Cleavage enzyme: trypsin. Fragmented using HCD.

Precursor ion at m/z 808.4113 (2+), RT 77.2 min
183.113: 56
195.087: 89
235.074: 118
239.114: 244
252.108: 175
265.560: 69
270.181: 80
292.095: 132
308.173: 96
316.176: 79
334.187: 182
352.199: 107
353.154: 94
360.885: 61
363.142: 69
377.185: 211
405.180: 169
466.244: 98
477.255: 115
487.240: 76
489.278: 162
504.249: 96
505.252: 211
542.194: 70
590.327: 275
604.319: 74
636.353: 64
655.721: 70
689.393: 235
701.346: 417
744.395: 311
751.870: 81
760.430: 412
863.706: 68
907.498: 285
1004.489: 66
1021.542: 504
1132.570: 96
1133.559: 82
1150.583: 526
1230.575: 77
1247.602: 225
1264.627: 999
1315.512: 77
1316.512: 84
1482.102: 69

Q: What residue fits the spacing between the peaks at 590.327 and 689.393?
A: With a residue mass of 99.068, valine (V) matches the gap of 99.066.

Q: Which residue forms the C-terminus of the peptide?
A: R (arginine).

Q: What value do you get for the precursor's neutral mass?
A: The calculation (m/z − 1.00728) × 2 returns 1614.808 Da.

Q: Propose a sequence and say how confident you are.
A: ITHNENFAVTGSGIR
Reliability: confident, 99%
Other contenders: none close

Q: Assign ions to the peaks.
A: [(239.114, "int(TH)"), (252.108, "int(HN)"), (334.187, "b3-H2O"), (352.199, "b3"), (353.154, "int(THN)"), (466.244, "b4"), (489.278, "y5"), (590.327, "y6"), (689.393, "y7"), (701.346, "y13++"), (751.870, "y14++"), (760.430, "y8"), (907.498, "y9"), (1021.542, "y10"), (1132.570, "y11-H2O"), (1133.559, "y11-NH3"), (1150.583, "y11"), (1247.602, "y12-NH3"), (1264.627, "y12")]

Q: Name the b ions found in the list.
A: b3 and b4.